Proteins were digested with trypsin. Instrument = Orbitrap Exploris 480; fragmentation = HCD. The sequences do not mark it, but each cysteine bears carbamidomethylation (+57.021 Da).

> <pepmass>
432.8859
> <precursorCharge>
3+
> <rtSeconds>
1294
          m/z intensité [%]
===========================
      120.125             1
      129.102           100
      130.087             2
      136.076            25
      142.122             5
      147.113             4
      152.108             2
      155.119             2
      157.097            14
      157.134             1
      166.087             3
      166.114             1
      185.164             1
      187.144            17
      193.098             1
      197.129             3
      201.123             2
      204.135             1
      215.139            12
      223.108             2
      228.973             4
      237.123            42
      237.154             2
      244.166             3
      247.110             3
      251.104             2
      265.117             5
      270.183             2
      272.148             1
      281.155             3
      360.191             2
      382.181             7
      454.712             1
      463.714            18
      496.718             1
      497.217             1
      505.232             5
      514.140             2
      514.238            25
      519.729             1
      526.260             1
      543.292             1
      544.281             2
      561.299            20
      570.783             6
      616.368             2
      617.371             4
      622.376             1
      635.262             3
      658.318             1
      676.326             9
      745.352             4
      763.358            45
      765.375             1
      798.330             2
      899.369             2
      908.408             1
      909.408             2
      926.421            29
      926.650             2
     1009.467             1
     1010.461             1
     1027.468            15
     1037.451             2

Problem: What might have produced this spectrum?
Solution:
1) GVITYSDEREK: near certain

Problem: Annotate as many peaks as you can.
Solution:
- 129.102: a(2)
- 130.087: y(1)-NH3
- 136.076: immonium Y
- 147.113: y(1)
- 157.097: b(2)
- 187.144: IT-CO internal
- 197.129: IT-H2O internal
- 215.139: IT internal
- 223.108: YS-CO internal
- 237.123: TY-CO internal
- 247.110: TY-H2O internal
- 251.104: YS internal
- 265.117: TY internal
- 270.183: b(3)
- 272.148: y(4)-H2O++
- 281.155: y(4)++
- 382.181: y(6)++
- 454.712: y(7)-H2O++
- 463.714: y(7)++
- 505.232: y(8)-H2O++
- 514.238: y(8)++
- 543.292: y(4)-H2O
- 561.299: y(4)
- 570.783: y(9)++
- 658.318: y(5)-H2O
- 676.326: y(5)
- 745.352: y(6)-H2O
- 763.358: y(6)
- 908.408: y(7)-H2O
- 926.421: y(7)
- 1009.467: y(8)-H2O
- 1027.468: y(8)

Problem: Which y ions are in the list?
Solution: y1, y4, y5, y6, y7, y8 and y9.

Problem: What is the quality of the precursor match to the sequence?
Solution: The mass error is +0.1 ppm, as the calculated m/z is 432.8859.

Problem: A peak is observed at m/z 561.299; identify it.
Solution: The peak at m/z 561.299 is y(4): the last 4 residues (EREK), charge 1+.

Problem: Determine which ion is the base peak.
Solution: m/z 129.102 is due to a(2), that is, the first 2 residues (GV), charge 1+, minus CO.